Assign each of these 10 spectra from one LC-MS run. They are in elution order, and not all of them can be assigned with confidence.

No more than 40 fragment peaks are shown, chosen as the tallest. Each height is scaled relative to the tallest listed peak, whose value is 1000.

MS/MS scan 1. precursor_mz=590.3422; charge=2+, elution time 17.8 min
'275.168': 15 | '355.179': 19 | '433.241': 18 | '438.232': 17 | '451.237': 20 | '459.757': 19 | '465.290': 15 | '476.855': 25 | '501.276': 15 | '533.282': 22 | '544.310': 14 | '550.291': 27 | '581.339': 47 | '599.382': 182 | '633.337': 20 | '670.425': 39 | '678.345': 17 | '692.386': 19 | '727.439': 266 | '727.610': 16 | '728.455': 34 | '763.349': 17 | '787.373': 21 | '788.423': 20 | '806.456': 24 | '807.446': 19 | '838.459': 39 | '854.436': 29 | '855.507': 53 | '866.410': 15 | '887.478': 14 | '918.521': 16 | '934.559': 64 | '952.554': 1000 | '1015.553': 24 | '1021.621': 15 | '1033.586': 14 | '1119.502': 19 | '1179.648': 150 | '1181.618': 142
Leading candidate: NIPQGAPVKQK (99%)
Monoisotopic mass: 1178.6772 Da | Precursor mass error: -6.2 ppm | Bond coverage: 8 of 10 | Protein's organism: Homo sapiens | Measured neutral mass: 1178.670 Da
Ion assignments: {"275.168": "y2", "550.291": "internal PQGAPV", "581.339": "precursor-H2O^2", "599.382": "y5", "670.425": "y6", "678.345": "b7", "727.439": "y7", "838.459": "y8-NH3", "855.507": "y8", "952.554": "y9", "1015.553": "b10-H2O", "1033.586": "b10"}

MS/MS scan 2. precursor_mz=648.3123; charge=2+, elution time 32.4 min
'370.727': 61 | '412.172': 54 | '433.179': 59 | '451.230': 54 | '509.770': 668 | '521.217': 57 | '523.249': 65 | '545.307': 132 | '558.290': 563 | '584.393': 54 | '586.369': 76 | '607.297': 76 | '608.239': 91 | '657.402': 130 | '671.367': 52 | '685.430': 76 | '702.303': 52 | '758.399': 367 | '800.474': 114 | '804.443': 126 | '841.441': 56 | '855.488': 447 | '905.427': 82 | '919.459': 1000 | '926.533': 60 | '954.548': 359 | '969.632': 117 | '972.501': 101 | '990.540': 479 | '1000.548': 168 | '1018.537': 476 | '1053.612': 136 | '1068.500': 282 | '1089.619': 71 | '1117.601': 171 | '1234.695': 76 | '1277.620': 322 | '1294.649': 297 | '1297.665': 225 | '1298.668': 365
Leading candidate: QVYM(ox)SLPQGEK (99%)
Monoisotopic mass: 1294.6227 Da | Precursor mass error: -9.8 ppm | Bond coverage: 5 of 10 | Protein's organism: Homo sapiens | Measured neutral mass: 1294.610 Da
Ion assignments: {"558.290": "y5", "608.239": "b5-NH3", "671.367": "y6", "758.399": "y7", "841.441": "y8-CH4SO", "905.427": "y8", "1068.500": "y9"}

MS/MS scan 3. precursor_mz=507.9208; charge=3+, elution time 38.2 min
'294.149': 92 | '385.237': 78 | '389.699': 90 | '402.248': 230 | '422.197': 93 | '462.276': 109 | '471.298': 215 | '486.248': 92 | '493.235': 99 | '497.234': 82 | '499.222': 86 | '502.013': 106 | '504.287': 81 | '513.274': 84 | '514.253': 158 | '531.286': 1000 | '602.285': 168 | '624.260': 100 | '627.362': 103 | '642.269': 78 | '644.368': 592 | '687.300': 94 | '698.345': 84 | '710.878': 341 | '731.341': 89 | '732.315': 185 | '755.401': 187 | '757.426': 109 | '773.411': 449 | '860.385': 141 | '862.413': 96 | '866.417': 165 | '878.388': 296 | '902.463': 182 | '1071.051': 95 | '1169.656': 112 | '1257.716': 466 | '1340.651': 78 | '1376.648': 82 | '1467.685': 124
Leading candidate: QKYAEEELEQVR (90%)
Monoisotopic mass: 1520.7471 Da | Precursor mass error: -4.3 ppm | Bond coverage: 5 of 11 | Protein's organism: Homo sapiens | Measured neutral mass: 1520.741 Da
Ion assignments: {"402.248": "y3", "513.274": "y4-H2O", "514.253": "y4-NH3", "531.286": "y4", "602.285": "b5-H2O", "644.368": "y5", "731.341": "b6-H2O", "732.315": "b6-NH3", "755.401": "y6-H2O", "773.411": "y6", "860.385": "b7-H2O", "878.388": "b7", "902.463": "y7", "1376.648": "y11-NH3"}

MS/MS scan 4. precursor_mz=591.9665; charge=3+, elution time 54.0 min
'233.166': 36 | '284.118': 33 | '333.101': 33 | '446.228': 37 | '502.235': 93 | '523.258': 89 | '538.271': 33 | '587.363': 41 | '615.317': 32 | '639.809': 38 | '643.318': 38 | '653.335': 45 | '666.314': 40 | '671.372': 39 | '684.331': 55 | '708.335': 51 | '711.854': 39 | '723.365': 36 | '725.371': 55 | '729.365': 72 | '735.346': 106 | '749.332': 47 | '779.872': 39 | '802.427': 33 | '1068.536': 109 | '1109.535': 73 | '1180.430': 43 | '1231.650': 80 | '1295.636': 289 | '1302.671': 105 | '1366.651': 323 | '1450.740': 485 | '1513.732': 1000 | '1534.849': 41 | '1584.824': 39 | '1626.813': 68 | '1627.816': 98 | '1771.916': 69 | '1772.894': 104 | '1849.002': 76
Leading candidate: FLFASVM(ox)ADKDTTRR (90%)
Monoisotopic mass: 1772.8880 Da | Precursor mass error: -5.8 ppm | Bond coverage: 6 of 14 | Protein's organism: Homo sapiens | Measured neutral mass: 1772.878 Da
Ion assignments: {"233.166": "a2", "446.228": "y7^2", "639.809": "y11-NH3^2", "1109.535": "y9", "1295.636": "y11", "1302.671": "y12-CH4SO", "1366.651": "y12", "1513.732": "y13", "1626.813": "y14", "1627.816": "y14 13C"}

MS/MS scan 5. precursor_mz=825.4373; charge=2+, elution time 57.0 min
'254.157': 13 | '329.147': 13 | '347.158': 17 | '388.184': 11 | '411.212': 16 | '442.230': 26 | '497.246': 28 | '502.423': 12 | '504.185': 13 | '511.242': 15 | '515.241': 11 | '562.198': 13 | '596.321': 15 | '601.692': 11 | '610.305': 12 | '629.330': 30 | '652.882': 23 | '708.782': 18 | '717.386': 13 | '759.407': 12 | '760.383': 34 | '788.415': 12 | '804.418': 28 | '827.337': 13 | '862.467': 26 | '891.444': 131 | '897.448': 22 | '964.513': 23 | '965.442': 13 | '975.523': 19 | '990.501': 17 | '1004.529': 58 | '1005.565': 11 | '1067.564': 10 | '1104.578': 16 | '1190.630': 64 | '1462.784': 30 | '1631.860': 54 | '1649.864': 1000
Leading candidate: STGTISVISSGLDREK (90%)
Monoisotopic mass: 1648.8632 Da | Precursor mass error: -1.9 ppm | Bond coverage: 7 of 15 | Protein's organism: Homo sapiens | Measured neutral mass: 1648.860 Da
Ion assignments: {"329.147": "b4-H2O", "347.158": "b4", "442.230": "b5-H2O", "717.386": "y6", "759.407": "b8", "804.418": "y7", "891.444": "y8", "990.501": "b11", "1004.529": "y9", "1190.630": "y11", "1649.864": "precursor"}

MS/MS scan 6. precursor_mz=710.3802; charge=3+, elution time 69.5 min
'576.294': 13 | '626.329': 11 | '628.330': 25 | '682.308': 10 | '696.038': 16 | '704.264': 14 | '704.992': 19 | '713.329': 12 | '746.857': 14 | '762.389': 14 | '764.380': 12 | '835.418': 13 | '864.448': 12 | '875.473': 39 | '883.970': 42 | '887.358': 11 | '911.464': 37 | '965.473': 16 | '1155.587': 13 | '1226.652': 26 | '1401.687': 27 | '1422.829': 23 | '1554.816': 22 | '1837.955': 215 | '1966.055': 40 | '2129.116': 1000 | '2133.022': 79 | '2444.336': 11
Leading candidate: YKAGGVASGLNHVLTNDLTAK (90%)
Monoisotopic mass: 2128.1277 Da | Precursor mass error: -4.2 ppm | Bond coverage: 6 of 20 | Protein's organism: Homo sapiens | Measured neutral mass: 2128.119 Da
Ion assignments: {"762.389": "y7", "875.473": "y8", "883.970": "y18^2", "1155.587": "b12", "1837.955": "y19", "1966.055": "y20", "2129.116": "precursor"}

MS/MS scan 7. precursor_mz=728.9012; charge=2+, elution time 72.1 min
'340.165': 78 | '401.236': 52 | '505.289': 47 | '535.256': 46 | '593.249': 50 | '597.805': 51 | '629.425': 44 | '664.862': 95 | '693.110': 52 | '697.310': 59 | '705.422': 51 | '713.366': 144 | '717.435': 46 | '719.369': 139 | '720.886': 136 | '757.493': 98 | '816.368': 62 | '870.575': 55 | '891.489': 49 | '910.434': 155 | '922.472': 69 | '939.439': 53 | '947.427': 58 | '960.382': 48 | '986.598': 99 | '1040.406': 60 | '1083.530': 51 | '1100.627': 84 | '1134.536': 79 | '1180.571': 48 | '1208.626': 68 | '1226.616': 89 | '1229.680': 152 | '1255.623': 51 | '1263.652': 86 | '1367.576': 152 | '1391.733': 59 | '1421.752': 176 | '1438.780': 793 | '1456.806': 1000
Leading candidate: QVEDDIQQLLKK (90%)
Monoisotopic mass: 1455.7933 Da | Precursor mass error: -3.7 ppm | Bond coverage: 6 of 11 | Protein's organism: Homo sapiens | Measured neutral mass: 1455.788 Da
Ion assignments: {"629.425": "y5", "664.862": "y11^2", "757.493": "y6", "870.575": "y7", "1100.627": "y9", "1229.680": "y10"}

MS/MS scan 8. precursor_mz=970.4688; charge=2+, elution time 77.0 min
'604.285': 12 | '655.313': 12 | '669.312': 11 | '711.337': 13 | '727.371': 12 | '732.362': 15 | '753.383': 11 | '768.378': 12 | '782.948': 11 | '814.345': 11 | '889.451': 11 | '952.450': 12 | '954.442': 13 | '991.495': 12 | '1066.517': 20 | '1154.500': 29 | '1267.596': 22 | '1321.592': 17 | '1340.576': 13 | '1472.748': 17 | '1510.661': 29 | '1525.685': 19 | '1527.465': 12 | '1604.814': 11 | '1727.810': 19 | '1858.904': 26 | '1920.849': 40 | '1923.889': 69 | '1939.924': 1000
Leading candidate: TLEDLTLDSGYGGAADSVR (60%)
Measured neutral mass: 1938.923 Da
Ion assignments: {"732.362": "y8", "952.450": "y10", "1154.500": "y12", "1267.596": "y13", "1939.924": "precursor"}

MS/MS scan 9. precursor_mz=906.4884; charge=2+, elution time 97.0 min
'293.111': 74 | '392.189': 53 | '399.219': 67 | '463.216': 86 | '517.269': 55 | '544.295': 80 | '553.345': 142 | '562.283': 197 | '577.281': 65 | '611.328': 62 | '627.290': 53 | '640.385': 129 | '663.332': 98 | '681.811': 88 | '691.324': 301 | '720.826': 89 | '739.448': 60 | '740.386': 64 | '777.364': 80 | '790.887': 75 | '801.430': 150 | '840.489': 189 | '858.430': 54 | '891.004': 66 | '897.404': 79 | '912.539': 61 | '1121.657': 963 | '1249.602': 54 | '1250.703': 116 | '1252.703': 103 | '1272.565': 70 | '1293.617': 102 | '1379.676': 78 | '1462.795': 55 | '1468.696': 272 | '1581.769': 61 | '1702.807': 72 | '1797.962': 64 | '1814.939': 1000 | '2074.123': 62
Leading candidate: EYVAVEPLATVSPPLAR (99%)
Monoisotopic mass: 1810.9829 Da | Precursor mass error: -11.4 ppm | Bond coverage: 7 of 16 | Protein's organism: Homo sapiens | Measured neutral mass: 1810.962 Da
Ion assignments: {"293.111": "b2", "399.219": "internal VAVE", "463.216": "b4", "553.345": "y5", "562.283": "b5", "663.332": "a6", "691.324": "b6", "739.448": "y7", "840.489": "y8", "1121.657": "y11", "1250.703": "y12"}

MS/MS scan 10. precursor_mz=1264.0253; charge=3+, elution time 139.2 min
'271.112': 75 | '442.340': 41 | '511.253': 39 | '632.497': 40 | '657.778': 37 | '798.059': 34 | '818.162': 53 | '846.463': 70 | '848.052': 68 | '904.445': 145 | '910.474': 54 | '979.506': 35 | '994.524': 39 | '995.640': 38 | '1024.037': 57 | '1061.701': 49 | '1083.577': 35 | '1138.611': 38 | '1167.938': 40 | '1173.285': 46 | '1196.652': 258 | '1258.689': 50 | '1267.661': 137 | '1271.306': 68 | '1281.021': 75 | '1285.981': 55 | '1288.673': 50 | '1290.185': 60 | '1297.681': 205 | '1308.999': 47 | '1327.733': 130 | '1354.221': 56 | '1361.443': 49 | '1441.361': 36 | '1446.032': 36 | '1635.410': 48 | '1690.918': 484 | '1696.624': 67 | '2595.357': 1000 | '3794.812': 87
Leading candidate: VLDLSGNALEALPPGQGLGPAEPPGLPQLQSLNLSGNR (60%)
Measured neutral mass: 3789.054 Da
Ion assignments: {"910.474": "y17^2", "994.524": "y19^2", "1083.577": "b11", "1196.652": "b12", "1288.673": "y26-H2O^2", "1297.681": "y26^2", "1354.221": "y27^2", "1690.918": "y16"}

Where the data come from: Taxonomy: Homo sapiens. Digested with trypsin. The experiment used timsTOF Pro 2 as its mass spectrometer.